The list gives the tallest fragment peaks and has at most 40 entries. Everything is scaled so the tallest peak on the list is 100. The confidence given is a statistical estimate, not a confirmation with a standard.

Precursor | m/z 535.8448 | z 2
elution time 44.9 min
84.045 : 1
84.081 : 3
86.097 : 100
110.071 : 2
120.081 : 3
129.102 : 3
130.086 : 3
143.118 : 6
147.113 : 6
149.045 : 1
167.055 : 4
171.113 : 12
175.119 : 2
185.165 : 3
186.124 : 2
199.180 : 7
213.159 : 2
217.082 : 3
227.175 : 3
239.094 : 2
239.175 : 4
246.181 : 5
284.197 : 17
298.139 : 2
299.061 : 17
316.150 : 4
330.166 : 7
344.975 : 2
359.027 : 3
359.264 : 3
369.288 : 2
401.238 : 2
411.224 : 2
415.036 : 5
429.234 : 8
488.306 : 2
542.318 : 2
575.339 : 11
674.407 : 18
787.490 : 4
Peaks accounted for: y1 (147.113), y2 (246.181), y3 (359.264), y4 (488.306), y5 (575.339), y6 (674.407), y7 (787.490), b2 (171.113), b3 (284.197), y1-H2O (129.102), y1-NH3 (130.086), a2 (143.118), LV-CO internal (185.165), LL-CO internal (199.180), LV internal (213.159), SE internal (217.082), LL internal (227.175), VSE-H2O internal (298.139), VSE internal (316.150), SEL internal (330.166), LVSE internal (429.234), imm(E-H2O) (84.045), imm(K-NH3) (84.081), imm(L/I) (86.097)
Proposed peptides:
1) LGLLVSELVK 99%
Modified residues: none | Mass error: +0.3 ppm | Cleavages seen: 8 of 9

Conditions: Protease for the digest: trypsin. For these measurements the instrument was Q Exactive.